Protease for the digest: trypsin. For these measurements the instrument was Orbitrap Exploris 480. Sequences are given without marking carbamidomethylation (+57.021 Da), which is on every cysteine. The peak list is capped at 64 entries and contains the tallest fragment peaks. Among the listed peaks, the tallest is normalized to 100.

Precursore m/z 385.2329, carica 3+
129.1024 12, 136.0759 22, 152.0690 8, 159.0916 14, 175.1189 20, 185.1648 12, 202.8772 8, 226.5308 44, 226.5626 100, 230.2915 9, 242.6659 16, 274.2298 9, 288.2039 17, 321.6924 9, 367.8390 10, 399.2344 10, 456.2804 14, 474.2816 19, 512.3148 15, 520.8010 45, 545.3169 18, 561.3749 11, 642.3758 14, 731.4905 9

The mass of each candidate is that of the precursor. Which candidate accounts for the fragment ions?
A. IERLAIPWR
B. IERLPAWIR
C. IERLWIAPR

The answer is IERLPAWIR, option B. Count the b and y ions that match: 7 for A, 10 for B and 7 for C.

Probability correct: 0.99
Peak labels: 175.1189 y1 | 288.2039 y2 | 474.2816 y3 | 545.3169 y4 | 642.3758 y5 | 321.6924 y5 2+ | 456.2804 y7 2+ | 520.8010 y8 2+ | 399.2344 b3 | 512.3148 b4 | 159.0916 imm. W